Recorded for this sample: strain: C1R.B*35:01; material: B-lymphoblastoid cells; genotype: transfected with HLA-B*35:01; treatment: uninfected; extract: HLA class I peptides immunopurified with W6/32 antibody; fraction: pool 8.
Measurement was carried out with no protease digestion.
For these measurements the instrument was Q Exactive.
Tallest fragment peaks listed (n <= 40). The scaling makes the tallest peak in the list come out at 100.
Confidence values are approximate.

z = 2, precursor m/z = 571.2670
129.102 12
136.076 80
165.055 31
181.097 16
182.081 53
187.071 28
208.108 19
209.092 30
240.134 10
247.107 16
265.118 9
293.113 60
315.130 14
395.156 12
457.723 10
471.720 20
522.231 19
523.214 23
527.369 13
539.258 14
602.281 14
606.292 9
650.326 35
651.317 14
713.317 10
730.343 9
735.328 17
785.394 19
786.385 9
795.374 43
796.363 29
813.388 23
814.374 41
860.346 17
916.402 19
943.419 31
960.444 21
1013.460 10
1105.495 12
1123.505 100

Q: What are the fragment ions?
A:
ion	m/z
y1	182.081
y4	602.281
y5	730.343
y7	916.402
y8	1013.460
b8	960.444
y2-H2O	293.113
y5-NH3	713.317
b2-H2O	208.108
b2-NH3	209.092
b4-NH3	395.156
b5-H2O	522.231
b5-NH3	523.214
b6-H2O	650.326
b6-NH3	651.317
b7-H2O	813.388
b7-NH3	814.374
b8-NH3	943.419
b8-H2O++	471.720
GE internal	187.071
GEQ internal	315.130
imm(Y)	136.076

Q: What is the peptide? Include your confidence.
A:
#1 QPGEQKYEY	confident, 99%

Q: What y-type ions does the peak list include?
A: y1, y4, y5, y7 and y8.

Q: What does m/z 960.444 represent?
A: Ion: b8. m/z: 960.444. Corresponds to the first 8 residues (QPGEQKYE), charge 1+.